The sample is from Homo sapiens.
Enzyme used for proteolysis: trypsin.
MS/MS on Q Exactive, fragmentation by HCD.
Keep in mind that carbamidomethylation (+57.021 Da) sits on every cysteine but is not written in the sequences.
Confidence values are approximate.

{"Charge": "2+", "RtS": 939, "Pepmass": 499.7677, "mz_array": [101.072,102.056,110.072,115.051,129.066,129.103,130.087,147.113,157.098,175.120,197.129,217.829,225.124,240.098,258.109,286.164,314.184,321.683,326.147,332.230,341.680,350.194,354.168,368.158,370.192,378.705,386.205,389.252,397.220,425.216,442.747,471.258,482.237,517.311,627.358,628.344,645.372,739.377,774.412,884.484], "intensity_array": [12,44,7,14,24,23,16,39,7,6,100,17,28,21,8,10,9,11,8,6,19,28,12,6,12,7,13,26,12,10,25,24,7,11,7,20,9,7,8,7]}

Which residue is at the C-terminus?
Lysine (K)

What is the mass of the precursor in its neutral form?
That works out to 997.521 Da: (m/z − 1.00728) × 2.

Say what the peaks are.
{"y1 +K": 147.113, "y2 +K[GG]": 389.252, "y3 +Q": 517.311, "y4 +Q": 645.372, "y5 +E": 774.412, "b2 +[Gln->pyro-Glu]-QI": 225.124, "b3 +E": 354.168, "y1-H2O": 129.103, "y1-NH3": 130.087, "y4-H2O": 627.358, "y4-NH3": 628.344, "y5-H2O++": 378.705, "a2": 197.129, "EQ-H2O internal": 240.098, "EQ internal": 258.109, "imm Q": 101.072, "imm E": 102.056}

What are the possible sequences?
[Gln->pyro-Glu]-QIEQQK[GG]K, probability 99%

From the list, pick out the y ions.
y1, y2, y3, y4 and y5.